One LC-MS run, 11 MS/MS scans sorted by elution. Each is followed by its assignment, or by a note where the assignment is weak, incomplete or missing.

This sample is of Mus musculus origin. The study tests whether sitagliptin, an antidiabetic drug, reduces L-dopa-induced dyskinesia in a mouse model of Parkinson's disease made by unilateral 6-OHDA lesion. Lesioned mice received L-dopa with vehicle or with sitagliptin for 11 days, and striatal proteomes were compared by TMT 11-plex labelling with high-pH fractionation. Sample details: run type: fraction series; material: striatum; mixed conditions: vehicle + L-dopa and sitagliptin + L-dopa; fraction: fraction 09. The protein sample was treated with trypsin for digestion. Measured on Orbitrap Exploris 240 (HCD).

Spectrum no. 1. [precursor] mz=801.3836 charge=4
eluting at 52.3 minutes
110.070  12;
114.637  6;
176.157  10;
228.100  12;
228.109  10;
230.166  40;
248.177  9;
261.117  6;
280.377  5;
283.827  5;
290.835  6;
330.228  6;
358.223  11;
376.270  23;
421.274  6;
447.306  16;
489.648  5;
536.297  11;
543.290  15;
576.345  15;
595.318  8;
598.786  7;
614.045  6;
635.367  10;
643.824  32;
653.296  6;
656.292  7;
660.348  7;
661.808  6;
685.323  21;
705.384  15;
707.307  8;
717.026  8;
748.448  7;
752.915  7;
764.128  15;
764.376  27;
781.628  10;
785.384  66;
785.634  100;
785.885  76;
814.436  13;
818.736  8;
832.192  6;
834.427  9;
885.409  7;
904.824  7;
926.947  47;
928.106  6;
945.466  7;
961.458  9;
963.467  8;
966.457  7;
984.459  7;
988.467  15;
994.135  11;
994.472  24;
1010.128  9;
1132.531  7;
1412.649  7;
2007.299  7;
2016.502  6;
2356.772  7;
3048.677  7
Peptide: [+229.1629]-QM[+15.9949]EDEK[+229.1629]N[+0.9840]SFREQLEEEEEAK[+229.1629] 85%
Interpreted peaks:
230.166 tag ion
330.228 a1
358.223 b1
376.270 y1
447.306 y2
576.345 y3
685.323 b4-CH4SO
705.384 y4
785.384 precursor-CH4SO(4+)
785.634 precursor-CH4SO(4+) M+1
785.885 precursor-CH4SO(4+) M+2
818.736 y16(3+)
834.427 y5
926.947 y13(2+)
945.466 y6-H2O
963.467 y6
984.459 y14(2+)

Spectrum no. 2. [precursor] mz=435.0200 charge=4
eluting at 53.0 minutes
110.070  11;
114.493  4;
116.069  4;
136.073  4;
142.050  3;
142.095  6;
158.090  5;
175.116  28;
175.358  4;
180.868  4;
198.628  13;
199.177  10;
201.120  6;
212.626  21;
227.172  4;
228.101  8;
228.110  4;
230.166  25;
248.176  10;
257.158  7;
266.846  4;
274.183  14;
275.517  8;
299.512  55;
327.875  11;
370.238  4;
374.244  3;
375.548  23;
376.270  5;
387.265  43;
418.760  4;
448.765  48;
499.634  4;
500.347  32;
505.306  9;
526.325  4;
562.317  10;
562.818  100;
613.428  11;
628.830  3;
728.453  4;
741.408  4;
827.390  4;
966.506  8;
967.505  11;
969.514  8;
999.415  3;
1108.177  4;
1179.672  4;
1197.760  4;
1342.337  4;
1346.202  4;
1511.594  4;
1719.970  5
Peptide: [+229.1629]-H[+57.0215]K[+229.1629]DIDILIVR 75%
Interpreted peaks:
110.070 H immonium
158.090 y1-NH3
175.116 y1
199.177 int IL-CO
212.626 b1(2+)
227.172 int IL
230.166 tag ion
257.158 y2-NH3
274.183 y2
299.512 b3(3+)
370.238 y3-NH3
375.548 b5(3+)
387.265 y3
448.765 b3(2+)
500.347 y4
505.306 b4(2+)
562.818 b5(2+)
613.428 y5
728.453 y6

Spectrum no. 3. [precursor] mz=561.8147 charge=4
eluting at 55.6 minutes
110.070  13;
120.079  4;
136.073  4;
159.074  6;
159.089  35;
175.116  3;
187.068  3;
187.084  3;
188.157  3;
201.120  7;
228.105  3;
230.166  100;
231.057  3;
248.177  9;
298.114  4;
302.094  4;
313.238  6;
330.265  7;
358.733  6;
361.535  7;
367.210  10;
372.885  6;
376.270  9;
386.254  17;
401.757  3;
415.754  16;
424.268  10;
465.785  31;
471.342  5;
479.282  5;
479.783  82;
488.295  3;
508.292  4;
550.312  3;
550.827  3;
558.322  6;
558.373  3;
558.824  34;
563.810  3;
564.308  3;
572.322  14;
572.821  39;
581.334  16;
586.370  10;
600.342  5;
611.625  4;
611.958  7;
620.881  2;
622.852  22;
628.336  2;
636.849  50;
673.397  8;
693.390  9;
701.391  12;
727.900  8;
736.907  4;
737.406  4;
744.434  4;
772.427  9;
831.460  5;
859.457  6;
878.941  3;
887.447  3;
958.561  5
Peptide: not identified

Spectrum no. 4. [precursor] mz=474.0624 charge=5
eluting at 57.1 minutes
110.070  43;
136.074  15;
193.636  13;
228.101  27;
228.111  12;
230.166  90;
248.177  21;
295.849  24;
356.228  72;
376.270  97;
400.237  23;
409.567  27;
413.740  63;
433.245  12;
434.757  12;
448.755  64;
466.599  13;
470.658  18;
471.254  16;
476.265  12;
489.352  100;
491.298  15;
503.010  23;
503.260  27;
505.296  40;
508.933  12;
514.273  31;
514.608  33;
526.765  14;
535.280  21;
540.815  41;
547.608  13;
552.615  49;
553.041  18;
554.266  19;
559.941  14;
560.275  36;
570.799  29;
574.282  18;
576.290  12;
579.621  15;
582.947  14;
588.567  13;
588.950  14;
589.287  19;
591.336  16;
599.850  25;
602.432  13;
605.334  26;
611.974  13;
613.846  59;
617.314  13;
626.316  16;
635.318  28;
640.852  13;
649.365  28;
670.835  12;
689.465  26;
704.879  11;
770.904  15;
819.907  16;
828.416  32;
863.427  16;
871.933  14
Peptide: [+229.1629]-RIERELAEAQDDSILK[+229.1629] with a sodium ion in place of a proton (+21.982 Da); the site is not settled 90%
Interpreted peaks:
193.636 b1(2+)
230.166 tag ion
376.270 y1
409.567 b8(3+)
413.740 y5(2+)
433.245 b9(3+)
448.755 b5-NH3(2+)
470.658 precursor-NH3(5+)
471.254 y6(2+)
489.352 y2
505.296 b6-NH3(2+)
514.273 b11(3+)
514.608 b11(3+) M+1
526.765 y7-NH3(2+)
535.280 y7(2+)
540.815 b7-NH3(2+)
559.941 b12(3+)
570.799 y8(2+)
588.950 b13(3+)
589.287 b13(3+) M+1
602.432 y3
605.334 b8-NH3(2+)
613.846 b8(2+)
626.316 y9-H2O(2+)
635.318 y9(2+)
640.852 b9-NH3(2+)
649.365 b9(2+)
670.835 y10(2+)
689.465 y4
704.879 b10-NH3(2+)
770.904 b11(2+)

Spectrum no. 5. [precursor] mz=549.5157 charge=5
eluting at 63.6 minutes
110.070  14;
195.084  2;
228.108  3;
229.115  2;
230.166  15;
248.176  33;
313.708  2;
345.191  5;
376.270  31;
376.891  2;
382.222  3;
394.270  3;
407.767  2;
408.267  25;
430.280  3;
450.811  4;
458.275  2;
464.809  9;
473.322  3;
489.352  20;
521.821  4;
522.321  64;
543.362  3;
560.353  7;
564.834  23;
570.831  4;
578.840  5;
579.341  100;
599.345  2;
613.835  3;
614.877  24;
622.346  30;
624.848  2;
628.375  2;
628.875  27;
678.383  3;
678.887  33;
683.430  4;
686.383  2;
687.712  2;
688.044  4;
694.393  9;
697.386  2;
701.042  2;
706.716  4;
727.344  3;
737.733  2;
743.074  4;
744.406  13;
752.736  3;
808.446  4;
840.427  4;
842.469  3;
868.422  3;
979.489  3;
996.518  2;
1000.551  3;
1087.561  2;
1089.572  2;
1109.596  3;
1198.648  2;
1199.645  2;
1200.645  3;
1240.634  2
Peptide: [+229.1629]-DVK[+229.1629]PDN[+0.9840]M[+15.9949]LLDK[+229.1629]SGHLK[+229.1629] 70% or [+229.1629]-DVK[+229.1629]PDNM[+15.9949]LLDK[+229.1629]SGHLK[+229.1629] with an M+1 precursor 10%
Interpreted peaks, taking the likeliest candidate:
110.070 H immonium
230.166 tag ion
313.708 y3(2+)
345.191 b1
376.270 y1
489.352 y2
683.430 y4
687.712 b12(3+)
688.044 b12(3+) M+1
706.716 b13(3+)

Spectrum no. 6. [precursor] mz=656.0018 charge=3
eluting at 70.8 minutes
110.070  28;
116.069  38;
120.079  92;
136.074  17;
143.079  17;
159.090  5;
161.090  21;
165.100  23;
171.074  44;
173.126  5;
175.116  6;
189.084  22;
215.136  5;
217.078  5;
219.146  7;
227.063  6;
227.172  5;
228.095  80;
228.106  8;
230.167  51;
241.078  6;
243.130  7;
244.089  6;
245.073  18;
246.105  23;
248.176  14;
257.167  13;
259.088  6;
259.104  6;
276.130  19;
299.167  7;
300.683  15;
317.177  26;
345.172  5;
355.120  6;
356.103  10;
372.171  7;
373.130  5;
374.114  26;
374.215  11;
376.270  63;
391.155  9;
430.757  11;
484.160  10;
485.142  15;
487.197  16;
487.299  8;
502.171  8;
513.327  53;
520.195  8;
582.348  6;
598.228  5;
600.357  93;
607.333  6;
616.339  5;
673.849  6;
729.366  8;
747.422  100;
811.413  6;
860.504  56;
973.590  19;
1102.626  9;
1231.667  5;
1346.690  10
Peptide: STGVFQDEELLFSHK[+229.1629] 99%
Interpreted peaks:
110.070 H immonium
120.079 F immonium
161.090 a2
171.074 b2-H2O
189.084 b2
215.136 int EL-CO
217.078 int DE-CO
227.063 int DE-H2O
227.172 int LL
228.095 b3-H2O
230.167 tag ion
241.078 int EE-H2O
243.130 int EL
244.089 int QD
245.073 int DE
246.105 b3
257.167 y2(2+)
259.088 int EE
276.130 int FQ
300.683 y3(2+)
317.177 a4
345.172 b4
355.120 int QDE-H2O
356.103 int DEE-H2O
372.171 int EEL
373.130 int QDE
374.114 int DEE
374.215 y4(2+)
376.270 y1
391.155 int FQD
430.757 y5(2+)
487.197 int DEEL
487.299 y6(2+)
502.171 int QDEE
513.327 y2
520.195 int FQDE
582.348 y3-H2O
600.357 y3
607.333 y8-H2O(2+)
616.339 y8(2+)
673.849 y9(2+)
729.366 y10-NH3(2+)
747.422 y4
811.413 y11(2+)
860.504 y5
973.590 y6
1102.626 y7
1231.667 y8
1346.690 y9

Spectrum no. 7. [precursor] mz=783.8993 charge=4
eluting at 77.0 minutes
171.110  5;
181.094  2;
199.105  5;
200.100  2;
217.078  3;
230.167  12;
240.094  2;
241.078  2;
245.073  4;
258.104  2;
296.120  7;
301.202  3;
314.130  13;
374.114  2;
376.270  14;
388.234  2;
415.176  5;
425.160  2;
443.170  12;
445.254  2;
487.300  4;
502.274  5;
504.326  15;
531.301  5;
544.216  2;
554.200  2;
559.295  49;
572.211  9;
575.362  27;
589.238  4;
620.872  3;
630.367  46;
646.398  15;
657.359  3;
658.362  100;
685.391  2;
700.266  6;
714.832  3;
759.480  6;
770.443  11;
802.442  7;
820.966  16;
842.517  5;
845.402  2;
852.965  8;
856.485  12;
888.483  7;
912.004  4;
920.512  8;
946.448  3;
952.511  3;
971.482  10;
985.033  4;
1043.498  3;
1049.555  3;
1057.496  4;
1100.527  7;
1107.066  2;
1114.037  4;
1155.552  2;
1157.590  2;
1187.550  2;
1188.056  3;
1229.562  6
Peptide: [+229.1629]-ASGGGVPTDEEQATGLEREIM[+15.9949]IAAQK[+229.1629] 99%
Interpreted peaks:
171.110 int GL
181.094 int PT-H2O
199.105 int PT
200.100 int QA
217.078 int TD
230.167 tag ion
240.094 int EQ-H2O
245.073 int DE
258.104 int EQ
296.120 int PTD-H2O
301.202 b1
314.130 int PTD
374.114 int DEE
376.270 y1
388.234 b2
443.170 int PTDE
445.254 b3
487.300 y2-NH3
502.274 b4
504.326 y2
531.301 a5
559.295 b5
572.211 int PTDEE
575.362 y3
630.367 a6
646.398 y4
658.362 b6
700.266 int PTDEEQ
759.480 y5
770.443 y12-CH4SO(2+)
802.442 y12(2+)
820.966 y13-CH4SO(2+)
842.517 y6-CH4SO
852.965 y13(2+)
856.485 y14-CH4SO(2+)
888.483 y14(2+)
920.512 y15-CH4SO(2+)
952.511 y15(2+)
971.482 b9
1057.496 b19(2+)
1100.527 b10
1114.037 b20(2+)
1187.550 b21(2+)
1188.056 b21(2+) M+1
1229.562 b11

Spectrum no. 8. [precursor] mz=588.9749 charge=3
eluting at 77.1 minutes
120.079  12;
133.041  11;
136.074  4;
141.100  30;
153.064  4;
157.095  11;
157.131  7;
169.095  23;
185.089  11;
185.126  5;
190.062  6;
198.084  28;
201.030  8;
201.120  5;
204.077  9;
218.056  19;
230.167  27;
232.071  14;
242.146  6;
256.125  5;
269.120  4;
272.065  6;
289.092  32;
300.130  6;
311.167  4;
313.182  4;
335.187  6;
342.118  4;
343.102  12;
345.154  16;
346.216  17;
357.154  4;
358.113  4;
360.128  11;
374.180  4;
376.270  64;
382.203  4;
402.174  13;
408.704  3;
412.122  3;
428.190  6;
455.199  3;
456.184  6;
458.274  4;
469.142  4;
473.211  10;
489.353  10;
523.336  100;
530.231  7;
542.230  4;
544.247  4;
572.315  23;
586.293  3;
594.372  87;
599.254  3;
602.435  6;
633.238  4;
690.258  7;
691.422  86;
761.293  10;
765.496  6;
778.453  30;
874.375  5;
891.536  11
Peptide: GC[+57.0215]ALQC[+57.0215]AILSPAFK[+229.1629] 99%
Interpreted peaks:
120.079 F immonium
133.041 C(cam) immonium
141.100 int PA-CO
157.095 int SP-CO
157.131 int AL-CO
169.095 int PA
185.089 int SP
185.126 int AL
190.062 a2
201.120 int LS
204.077 int C[+57.0215]A-CO
218.056 b2
230.167 tag ion
232.071 int C[+57.0215]A
242.146 int LQ
256.125 int SPA
289.092 b3
313.182 int ALQ
345.154 int C[+57.0215]AL
346.216 y4(2+)
360.128 int QC[+57.0215]A
374.180 a4
376.270 y1
402.174 b4
473.211 int C[+57.0215]ALQ
523.336 y2
530.231 b5
594.372 y3
690.258 b6
691.422 y4
761.293 b7
778.453 y5
874.375 b8
891.536 y6

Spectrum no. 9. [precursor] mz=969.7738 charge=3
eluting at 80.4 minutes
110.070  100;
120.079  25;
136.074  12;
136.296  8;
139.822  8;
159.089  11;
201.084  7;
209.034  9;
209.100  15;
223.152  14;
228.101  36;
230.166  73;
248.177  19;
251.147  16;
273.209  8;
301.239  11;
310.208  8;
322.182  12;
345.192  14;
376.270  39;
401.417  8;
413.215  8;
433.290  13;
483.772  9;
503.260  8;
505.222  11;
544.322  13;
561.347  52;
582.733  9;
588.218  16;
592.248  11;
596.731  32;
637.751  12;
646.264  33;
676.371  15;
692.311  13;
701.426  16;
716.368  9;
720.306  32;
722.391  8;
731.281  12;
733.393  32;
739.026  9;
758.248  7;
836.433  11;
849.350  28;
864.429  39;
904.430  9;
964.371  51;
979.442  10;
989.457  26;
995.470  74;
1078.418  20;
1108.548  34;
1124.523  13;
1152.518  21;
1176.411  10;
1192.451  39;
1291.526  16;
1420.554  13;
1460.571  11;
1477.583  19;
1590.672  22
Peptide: [+229.1629]-DC[+57.0215]SQEDNNVEGLAHLMMGDQGK[+229.1629] with an M+1 precursor 99%
Interpreted peaks:
110.070 H immonium
209.100 int AH
223.152 int HL-CO
230.166 tag ion
251.147 int HL
322.182 int LAH
345.192 b1
376.270 y1
433.290 y2
505.222 b2
544.322 y3-NH3
561.347 y3
592.248 b3
676.371 y4
692.311 a4
716.368 y5-NH3
720.306 b4
733.393 y5
849.350 b5
864.429 y6
964.371 b6
995.470 y7
1078.418 b7
1108.548 y8
1192.451 b8
1291.526 b9
1420.554 b10
1460.571 b11-NH3
1477.583 b11
1590.672 b12

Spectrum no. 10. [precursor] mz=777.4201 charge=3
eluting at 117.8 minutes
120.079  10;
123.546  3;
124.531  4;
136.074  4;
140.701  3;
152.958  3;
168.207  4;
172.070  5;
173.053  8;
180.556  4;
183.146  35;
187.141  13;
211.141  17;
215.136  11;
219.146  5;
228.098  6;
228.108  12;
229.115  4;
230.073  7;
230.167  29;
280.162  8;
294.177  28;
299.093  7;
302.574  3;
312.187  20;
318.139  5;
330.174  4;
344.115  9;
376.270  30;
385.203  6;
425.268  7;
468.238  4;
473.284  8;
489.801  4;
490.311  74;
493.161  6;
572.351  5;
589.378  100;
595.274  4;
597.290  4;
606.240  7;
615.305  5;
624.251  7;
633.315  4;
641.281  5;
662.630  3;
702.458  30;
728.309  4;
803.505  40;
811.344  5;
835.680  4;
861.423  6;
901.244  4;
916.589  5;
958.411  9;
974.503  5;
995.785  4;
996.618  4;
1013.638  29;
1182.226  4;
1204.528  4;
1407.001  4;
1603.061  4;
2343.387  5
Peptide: DGGNPSLSTFVELPITIVNK[+229.1629] 99%
Interpreted peaks:
120.079 F immonium
172.070 int GN
173.053 b2
183.146 int LP-CO
187.141 int IT-CO
211.141 int LP
215.136 int IT
229.115 int VE
230.073 b3
230.167 tag ion
294.177 int PIT-H2O
312.187 int PIT
344.115 b4
376.270 y1
385.203 int PSLS
425.268 int LPIT
473.284 y2-NH3
490.311 y2
572.351 y3-NH3
589.378 y3
624.251 b7-NH3
633.315 int PSLSTF
641.281 b7
702.458 y4
728.309 b8
803.505 y5
811.344 b9-H2O
916.589 y6
958.411 b10-H2O
996.618 y7-NH3
1013.638 y7
1204.528 b12

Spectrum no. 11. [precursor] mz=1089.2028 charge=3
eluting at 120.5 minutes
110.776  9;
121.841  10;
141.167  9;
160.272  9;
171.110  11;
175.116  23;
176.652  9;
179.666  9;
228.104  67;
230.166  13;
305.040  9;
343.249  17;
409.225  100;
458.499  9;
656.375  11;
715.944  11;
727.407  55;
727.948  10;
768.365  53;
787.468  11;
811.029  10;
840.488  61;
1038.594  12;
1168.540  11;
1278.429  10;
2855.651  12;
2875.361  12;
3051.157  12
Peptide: [+229.1629]-LPDTALPTLQN[+0.9840]GTAVM[+15.9949]DLVWDPFDPHR 85%
Interpreted peaks:
171.110 int AV
175.116 y1
230.166 tag ion
343.249 b1
409.225 y3
656.375 b4
727.407 b5
768.365 y6
840.488 b6
1038.594 b8
1168.540 y9